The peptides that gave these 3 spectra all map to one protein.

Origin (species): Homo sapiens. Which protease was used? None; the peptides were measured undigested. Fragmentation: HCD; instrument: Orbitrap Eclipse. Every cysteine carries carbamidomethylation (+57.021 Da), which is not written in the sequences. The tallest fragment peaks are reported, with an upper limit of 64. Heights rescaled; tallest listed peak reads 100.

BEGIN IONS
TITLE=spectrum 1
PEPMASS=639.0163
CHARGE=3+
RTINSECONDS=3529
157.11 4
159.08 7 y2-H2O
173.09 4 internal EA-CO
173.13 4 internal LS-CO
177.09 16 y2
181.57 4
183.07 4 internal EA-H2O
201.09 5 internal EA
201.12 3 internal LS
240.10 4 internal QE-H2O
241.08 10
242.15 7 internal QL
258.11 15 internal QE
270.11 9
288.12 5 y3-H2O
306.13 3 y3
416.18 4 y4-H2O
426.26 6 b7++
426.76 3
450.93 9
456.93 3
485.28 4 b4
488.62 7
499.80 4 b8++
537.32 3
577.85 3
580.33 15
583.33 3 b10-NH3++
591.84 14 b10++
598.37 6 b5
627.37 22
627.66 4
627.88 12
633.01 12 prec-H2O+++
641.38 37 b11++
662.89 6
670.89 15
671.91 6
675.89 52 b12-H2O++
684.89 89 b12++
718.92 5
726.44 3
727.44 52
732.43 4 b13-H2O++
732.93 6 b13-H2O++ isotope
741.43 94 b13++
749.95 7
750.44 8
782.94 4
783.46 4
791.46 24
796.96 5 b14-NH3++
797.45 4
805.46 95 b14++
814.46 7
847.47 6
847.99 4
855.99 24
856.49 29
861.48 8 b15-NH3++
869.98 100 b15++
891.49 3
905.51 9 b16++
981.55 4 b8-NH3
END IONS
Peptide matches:
  RQLSLPRFPSVSLQEAS [0.99]

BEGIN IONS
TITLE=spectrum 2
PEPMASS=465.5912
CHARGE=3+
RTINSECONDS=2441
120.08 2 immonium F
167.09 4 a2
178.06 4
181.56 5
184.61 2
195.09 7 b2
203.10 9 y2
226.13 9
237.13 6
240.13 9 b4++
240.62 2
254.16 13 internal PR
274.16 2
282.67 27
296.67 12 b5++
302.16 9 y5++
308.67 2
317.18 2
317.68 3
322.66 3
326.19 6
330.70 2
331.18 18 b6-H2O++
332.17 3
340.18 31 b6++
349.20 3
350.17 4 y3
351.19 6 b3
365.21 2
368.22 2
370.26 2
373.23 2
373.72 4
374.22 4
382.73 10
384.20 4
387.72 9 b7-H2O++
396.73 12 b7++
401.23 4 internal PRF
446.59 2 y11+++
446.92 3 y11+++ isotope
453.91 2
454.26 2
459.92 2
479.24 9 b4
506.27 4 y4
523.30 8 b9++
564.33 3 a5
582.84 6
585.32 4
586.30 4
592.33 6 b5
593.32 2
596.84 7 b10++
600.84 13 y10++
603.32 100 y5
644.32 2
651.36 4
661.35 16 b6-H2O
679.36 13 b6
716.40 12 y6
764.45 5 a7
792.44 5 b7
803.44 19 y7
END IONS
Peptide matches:
  GHRQLSLPRFPS [0.99]

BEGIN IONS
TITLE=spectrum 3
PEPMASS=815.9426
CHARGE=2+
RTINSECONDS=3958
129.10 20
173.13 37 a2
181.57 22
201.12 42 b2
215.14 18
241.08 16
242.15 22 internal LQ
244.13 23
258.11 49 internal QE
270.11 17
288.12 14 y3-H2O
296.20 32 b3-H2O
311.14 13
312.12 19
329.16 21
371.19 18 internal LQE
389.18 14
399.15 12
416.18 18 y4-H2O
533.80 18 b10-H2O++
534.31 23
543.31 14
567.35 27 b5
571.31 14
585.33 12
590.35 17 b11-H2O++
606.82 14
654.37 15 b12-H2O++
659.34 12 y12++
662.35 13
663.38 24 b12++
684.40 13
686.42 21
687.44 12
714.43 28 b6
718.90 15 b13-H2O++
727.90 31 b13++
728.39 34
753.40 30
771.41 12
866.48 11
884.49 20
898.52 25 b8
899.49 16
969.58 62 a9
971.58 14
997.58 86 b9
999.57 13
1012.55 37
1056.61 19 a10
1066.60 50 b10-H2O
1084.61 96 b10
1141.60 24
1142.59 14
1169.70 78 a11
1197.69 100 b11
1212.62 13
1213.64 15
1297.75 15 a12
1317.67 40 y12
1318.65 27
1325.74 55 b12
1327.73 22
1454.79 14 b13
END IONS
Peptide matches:
  LSLPRFPSVSLQEAS [0.99]

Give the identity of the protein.
Proline-rich protein 4 (PRR4, Q16378).

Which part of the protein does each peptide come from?
GHRQLSLPRFPS (98-109), RQLSLPRFPSVSLQEAS (100-116), LSLPRFPSVSLQEAS (102-116).

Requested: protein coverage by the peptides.
They account for 19 of the protein's 134 residues (14%).